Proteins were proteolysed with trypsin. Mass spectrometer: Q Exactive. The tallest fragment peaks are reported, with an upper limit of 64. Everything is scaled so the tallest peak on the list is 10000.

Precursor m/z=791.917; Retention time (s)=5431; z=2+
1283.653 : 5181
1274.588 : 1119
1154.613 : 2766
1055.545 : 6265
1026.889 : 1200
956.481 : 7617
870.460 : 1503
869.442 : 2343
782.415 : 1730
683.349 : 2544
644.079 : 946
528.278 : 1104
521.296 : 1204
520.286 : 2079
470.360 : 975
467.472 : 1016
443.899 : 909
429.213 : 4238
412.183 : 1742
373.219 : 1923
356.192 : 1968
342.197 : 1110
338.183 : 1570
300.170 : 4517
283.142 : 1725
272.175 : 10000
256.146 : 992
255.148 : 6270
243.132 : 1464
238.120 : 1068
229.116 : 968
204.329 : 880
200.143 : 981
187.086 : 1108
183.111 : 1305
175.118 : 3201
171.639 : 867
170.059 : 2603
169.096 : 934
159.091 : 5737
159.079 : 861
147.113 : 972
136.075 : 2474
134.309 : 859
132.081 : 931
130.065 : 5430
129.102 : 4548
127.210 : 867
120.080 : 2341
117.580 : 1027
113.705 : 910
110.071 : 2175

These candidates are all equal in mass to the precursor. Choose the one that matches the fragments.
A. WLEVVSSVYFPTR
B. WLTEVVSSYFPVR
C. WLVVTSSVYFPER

Answer: A (WLEVVSSVYFPTR). Count of matched b and y ions: 13 for A, 3 for B and 3 for C.

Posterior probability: 0.99
Peaks accounted for:
120.08: imm(F)
136.08: imm(Y)
159.09: imm(W)
175.12: y1
229.12: EV internal
243.13: LE internal
272.18: a2
300.17: b2
356.19: y3-NH3
373.22: y3
429.21: b3
520.29: y4
528.28: b4
683.35: y5
782.42: y6
869.44: y7
956.48: y8
1055.55: y9
1154.61: y10
1283.65: y11